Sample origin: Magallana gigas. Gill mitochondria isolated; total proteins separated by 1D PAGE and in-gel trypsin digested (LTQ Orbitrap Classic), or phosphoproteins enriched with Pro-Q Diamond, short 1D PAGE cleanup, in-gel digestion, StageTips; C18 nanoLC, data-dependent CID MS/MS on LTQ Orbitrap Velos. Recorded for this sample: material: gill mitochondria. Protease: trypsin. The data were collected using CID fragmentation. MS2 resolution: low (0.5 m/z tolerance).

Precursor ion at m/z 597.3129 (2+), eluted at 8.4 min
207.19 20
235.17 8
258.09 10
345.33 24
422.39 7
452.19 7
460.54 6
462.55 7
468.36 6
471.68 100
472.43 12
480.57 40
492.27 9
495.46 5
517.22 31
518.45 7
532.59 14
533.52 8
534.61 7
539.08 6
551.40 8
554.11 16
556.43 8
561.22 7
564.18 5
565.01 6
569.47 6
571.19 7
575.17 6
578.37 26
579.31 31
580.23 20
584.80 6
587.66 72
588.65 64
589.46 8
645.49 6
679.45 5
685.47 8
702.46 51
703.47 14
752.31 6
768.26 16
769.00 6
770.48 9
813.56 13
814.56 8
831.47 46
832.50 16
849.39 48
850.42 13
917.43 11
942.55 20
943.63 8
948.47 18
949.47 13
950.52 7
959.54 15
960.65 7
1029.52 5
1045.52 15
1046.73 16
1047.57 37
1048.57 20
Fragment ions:
345.33,y3 +VVK
517.22,y5 +GD
645.49,y6 +K
702.46,y7 +G
831.47,y8 +E
959.54,y9 +Q
480.57,y9++
554.11,y10++ +F
235.17,b2 +SF
492.27,b4 +QE
849.39,b8
948.47,b9 +V
1047.57,b10 +V
685.47,y7-NH3
813.56,y8-H2O
942.55,y9-NH3
1029.52,b10-H2O
207.19,a2
703.47,y7 iso1
814.56,y8-H2O iso1
832.50,y8 iso1
850.42,b8 iso1
943.63,y9-NH3 iso1
949.47,b9 iso1
960.65,y9 iso1
1048.57,b10 iso1
Peptide: SFQEGKGDVVK
Confidence: 99%
Mods: none
Bond coverage: 9 of 10
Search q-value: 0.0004
Residues the ladder does not order: G7-D8